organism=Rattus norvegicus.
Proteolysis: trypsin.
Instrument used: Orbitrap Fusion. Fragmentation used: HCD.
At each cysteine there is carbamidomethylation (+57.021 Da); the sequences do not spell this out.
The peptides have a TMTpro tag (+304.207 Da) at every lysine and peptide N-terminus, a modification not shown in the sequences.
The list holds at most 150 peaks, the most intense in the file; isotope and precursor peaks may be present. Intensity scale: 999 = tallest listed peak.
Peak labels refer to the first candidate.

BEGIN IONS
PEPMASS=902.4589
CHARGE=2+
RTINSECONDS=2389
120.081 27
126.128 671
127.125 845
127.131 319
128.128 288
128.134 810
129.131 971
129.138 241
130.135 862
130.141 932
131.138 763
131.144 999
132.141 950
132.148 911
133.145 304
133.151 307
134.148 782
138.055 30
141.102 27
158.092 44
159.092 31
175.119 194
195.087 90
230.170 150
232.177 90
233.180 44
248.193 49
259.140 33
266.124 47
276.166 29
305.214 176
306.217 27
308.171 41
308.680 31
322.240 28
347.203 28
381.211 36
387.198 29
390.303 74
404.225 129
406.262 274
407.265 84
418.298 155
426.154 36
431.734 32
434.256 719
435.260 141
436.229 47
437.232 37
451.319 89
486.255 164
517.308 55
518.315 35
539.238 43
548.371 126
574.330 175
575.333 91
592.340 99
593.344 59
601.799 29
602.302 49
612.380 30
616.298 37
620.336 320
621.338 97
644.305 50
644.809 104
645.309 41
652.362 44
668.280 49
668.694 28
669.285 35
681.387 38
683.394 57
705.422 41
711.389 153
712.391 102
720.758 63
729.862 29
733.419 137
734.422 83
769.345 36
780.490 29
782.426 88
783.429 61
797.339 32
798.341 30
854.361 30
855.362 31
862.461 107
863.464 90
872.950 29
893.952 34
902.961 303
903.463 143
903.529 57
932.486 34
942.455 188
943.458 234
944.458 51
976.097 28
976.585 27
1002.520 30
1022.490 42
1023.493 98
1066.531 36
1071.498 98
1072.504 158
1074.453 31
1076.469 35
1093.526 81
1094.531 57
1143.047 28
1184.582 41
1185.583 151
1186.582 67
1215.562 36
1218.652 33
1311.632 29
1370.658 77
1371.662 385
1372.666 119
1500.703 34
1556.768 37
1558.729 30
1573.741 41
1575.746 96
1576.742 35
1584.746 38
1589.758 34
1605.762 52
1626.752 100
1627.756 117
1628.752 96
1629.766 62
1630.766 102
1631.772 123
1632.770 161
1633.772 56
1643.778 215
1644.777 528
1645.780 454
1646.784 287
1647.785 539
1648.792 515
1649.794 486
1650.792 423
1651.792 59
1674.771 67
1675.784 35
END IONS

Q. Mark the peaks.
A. y1 +R at 175.119, y2 +T at 276.166, y3 +A at 347.203, y4 +G at 404.225, y5 +I at 517.308, y6 +G at 574.330, y7 +H at 711.389, y8 +A at 782.426, y9 +C at 942.455, y10 +E at 1071.498, y11 +I at 1184.582, y12 +W at 1370.658, b1 +E at 434.256, b2 +W at 620.336, b3 +I at 733.419, b4 +E at 862.461, b5 +C at 1022.490, b6 +A at 1093.526, b8(2+) +HG at 644.305, y1-17 at 158.092, y2-17 at 259.140, y4-17 at 387.198, a1 at 406.262, a2 at 592.340, a3 at 705.422, precursor-17(2+) at 893.952, AHG internal at 266.124, HGI internal at 308.171, CAHG internal at 426.154, immonium W at 159.092, cleaved tag at 305.214, tag reporter at 126.128, tag reporter at 127.125, tag reporter at 127.131, tag reporter at 128.128, tag reporter at 128.134, tag reporter at 129.131, tag reporter at 129.138, tag reporter at 130.135, tag reporter at 130.141, tag reporter at 131.138, tag reporter at 131.144, tag reporter at 132.141, tag reporter at 132.148, tag reporter at 133.145, tag reporter at 133.151, tag reporter at 134.148, cleaved tag+i at 306.217, a1+i at 407.265, b1+i at 435.260, y5+i at 518.315, y6+i at 575.333, a2+i at 593.344, b2+i at 621.338, y7+i at 712.391, b3+i at 734.422, y8+i at 783.429, b4+i at 863.464, b6+i at 1094.531

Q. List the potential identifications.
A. EWIECAHGIGATR, probability 99%

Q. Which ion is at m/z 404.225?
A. The annotation at m/z 404.225 is y4, which stands for the last 4 residues (GATR), charge 1+.

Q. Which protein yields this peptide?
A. NADH dehydrogenase [ubiquinone] iron-sulfur protein 5 (rCG_31129, A6IS32), residues 79 to 91 (other genes whose proteins hold it: 1).